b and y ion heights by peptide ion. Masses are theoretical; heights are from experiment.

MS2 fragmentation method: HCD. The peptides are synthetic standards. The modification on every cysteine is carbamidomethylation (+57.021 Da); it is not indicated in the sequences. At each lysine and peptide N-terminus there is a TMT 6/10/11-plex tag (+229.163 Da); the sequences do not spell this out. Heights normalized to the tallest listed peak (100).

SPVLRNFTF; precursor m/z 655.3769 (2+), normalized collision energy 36
166.086 (16) <y_1+>; 267.134 (24) <y_2+>; 317.202 (100) <b_1+>; 391.758 (36) <b_5++>; 414.255 (3) <b_2+>
448.779 (21) <b_6++>; 513.323 (86) <b_3+>; 522.314 (13) <b_7++>; 572.837 (25) <b_8++>; 626.407 (51) <b_4+>
684.346 (8) <y_5+>; 782.509 (4) <b_5+>; 797.430 (9) <y_6+>; 896.499 (5) <y_7+>; 993.552 (83) <y_8+>
1043.620 (1) <b_7+>

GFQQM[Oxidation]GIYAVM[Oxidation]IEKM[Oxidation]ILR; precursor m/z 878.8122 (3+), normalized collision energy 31
175.119 (100) <y_1+>; 287.192 (20) <b_1+>; 434.260 (40) <b_2+>; 453.294 (60) <y_5++>; 562.319 (60) <b_3+>
690.377 (40) <b_4+>; 894.434 (60) <b_6+>; 1007.518 (60) <b_7+>; 1170.582 (20) <b_8+>; 1241.619 (40) <b_9+>

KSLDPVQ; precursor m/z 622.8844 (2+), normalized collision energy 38
147.076 (8) <y_1+>; 246.145 (2) <y_2+>; 343.198 (4) <y_3+>; 451.789 (100) <b_4++>; 500.316 (14) <b_5++>
549.850 (9) <b_6++>; 587.428 (2) <b_1+>; 674.460 (1) <b_2+>; 787.544 (1) <b_3+>; 902.571 (8) <b_4+>
1098.692 (1) <b_6+>

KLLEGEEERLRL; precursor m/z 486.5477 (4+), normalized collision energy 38
132.102 (4) <y_1+>; 279.198 (18) <y_4++>; 288.203 (12) <y_2+>; 294.218 (19) <b_1++>; 343.719 (100) <y_5++>
350.760 (32) <b_2++>; 401.287 (16) <y_3+>; 407.302 (39) <b_3++>; 408.240 (24) <y_6++>; 471.823 (45) <b_4++>
500.334 (58) <b_5++>; 501.272 (22) <y_8++>; 514.968 (12) <b_9+++>; 552.663 (10) <b_10+++>; 564.855 (74) <b_6++>
587.428 (2) <b_1+>; 622.336 (15) <y_10++>; 629.376 (65) <b_7++>; 678.878 (11) <y_11++>; 693.898 (7) <b_8++>
700.512 (2) <b_2+>; 815.473 (5) <y_6+>

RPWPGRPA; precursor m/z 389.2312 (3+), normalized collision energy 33
172.108 (2) <y_3++>; 187.108 (30) <y_2+>; 193.639 (16) <b_1++>; 242.166 (3) <b_2++>; 249.145 (17) <y_5++>
335.205 (15) <b_3++>; 386.271 (5) <b_1+>; 390.711 (3) <y_7++>; 400.230 (22) <y_4+>; 412.242 (12) <b_5++>
490.293 (4) <b_6++>; 497.283 (100) <y_5+>; 683.362 (3) <y_6+>; 780.415 (21) <y_7+>

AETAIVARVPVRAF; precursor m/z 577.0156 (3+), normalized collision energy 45
166.086 (19) <y_1+>; 237.123 (4) <y_2+>; 295.176 (2) <y_5++>; 301.207 (12) <b_1+>; 393.224 (6) <y_3+>
430.250 (22) <b_2+>; 492.293 (5) <y_4+>; 507.814 (4) <y_9++>; 521.316 (25) <b_8++>; 531.298 (45) <b_3+>
570.851 (9) <b_9++>; 589.346 (36) <y_5+>; 602.335 (100) <b_4+>; 619.377 (4) <b_10++>; 650.398 (7) <y_12++>
668.911 (9) <b_11++>; 688.414 (18) <y_6+>; 714.920 (6) <y_13++>; 715.419 (45) <b_5+>; 814.487 (10) <b_6+>
885.524 (4) <b_7+>; 1014.621 (3) <y_9+>

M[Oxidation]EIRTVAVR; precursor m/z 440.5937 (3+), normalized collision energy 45
175.119 (100) <y_1+>; 274.187 (8) <y_2+>; 345.224 (31) <y_3+>; 351.224 (4) <y_6++>; 377.206 (5) <b_1+>
407.767 (23) <y_7++>; 444.293 (30) <y_4+>; 472.288 (10) <y_8++>; 506.248 (4) <b_2+>; 545.341 (40) <y_5+>